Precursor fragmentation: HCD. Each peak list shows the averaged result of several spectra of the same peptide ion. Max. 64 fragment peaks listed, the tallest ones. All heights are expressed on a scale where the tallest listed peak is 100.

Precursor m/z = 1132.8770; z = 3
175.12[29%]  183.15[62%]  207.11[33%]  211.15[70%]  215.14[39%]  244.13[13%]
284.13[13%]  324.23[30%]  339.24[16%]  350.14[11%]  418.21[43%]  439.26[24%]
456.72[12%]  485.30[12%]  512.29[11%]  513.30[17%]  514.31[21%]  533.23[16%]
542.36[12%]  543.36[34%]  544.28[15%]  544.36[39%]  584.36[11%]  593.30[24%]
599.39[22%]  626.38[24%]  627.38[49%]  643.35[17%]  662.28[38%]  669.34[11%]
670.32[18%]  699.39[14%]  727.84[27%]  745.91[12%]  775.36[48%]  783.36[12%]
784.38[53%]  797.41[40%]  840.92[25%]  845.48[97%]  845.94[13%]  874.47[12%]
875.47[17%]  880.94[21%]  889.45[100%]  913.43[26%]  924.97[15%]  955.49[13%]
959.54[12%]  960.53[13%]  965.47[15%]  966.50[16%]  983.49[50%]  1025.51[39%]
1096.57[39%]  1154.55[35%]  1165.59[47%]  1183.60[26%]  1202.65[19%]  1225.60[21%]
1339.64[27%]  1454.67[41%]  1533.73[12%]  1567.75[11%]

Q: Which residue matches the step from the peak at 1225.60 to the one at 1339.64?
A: For a gap of 114.04, the match is asparagine (N), with residue mass 114.04.

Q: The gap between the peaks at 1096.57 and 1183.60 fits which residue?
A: Gap of 87.03 observed, consistent with residue mass 87.03 for serine (S).

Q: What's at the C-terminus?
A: Arginine (R)

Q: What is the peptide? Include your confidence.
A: SLISMHGAWLSFSDAP[+15.9949]LLDNAELHIEDNER - 95%

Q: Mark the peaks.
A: y1 at 175.12; internal FSD at 350.14; y3 at 418.21; y7^2 at 456.72; y4 at 533.23; y5 at 662.28; b6 at 669.34; y11^2 at 670.32; y12^2 at 727.84; y6 at 775.36; y13^2 at 784.38; b8 at 797.41; y14^2 at 840.92; a9 at 955.49; b9-H2O at 965.47; b9 at 983.49; y8 at 1025.51; b10 at 1096.57; y9 at 1154.55; b11-H2O at 1165.59; b11 at 1183.60; y10 at 1225.60; y11 at 1339.64; y12 at 1454.67; y13 at 1567.75

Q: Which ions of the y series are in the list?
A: y1, y3, y4, y5, y6, y7, y8, y9, y10, y11, y12, y13 and y14.

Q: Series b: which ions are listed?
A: b6, b8, b9, b10 and b11.

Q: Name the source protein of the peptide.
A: ATP-binding protein Uup (uup, P43672), residues 2 to 31.